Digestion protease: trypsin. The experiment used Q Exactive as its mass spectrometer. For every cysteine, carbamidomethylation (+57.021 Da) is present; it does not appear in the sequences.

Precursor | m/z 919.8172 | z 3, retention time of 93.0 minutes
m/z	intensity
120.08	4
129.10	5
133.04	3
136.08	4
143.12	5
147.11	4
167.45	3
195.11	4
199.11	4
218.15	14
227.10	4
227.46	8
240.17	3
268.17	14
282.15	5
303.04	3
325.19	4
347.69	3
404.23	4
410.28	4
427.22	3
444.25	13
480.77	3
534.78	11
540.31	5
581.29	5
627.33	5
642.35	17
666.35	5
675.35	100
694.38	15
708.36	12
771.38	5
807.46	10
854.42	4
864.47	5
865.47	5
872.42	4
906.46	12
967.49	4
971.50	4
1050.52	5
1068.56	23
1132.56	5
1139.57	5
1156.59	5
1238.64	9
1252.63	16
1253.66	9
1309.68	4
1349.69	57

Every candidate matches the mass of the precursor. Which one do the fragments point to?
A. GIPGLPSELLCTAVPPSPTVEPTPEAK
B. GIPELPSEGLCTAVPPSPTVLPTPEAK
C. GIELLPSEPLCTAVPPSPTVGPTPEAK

Answer: A (GIPGLPSELLCTAVPPSPTVEPTPEAK). Matched fragment ions of the b and y series: 16 for A, 6 for B and 4 for C.

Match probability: 98%
Peak assignments: y1-18 (129.10) | immonium C(cam) (133.04) | a2 (143.12) | y1 (147.11) | internal-PP (195.11) | internal-PT (199.11) | y2 (218.15) | internal-EP (227.10) | a3 (240.17) | b3 (268.17) | internal-PPS (282.15) | b4 (325.19) | y4-17 (427.22) | y4 (444.25) | y10(2+) (534.78) | internal-PSELL (540.31) | internal-PGLPSE (581.29) | y6 (642.35) | y13-18(2+) (666.35) | y13(2+) (675.35) | y7 (771.38) | b9 (864.47) | y9 (971.50) | y10 (1068.56) | b12 (1238.64) | y12 (1252.63) | b13 (1309.68) | y13 (1349.69)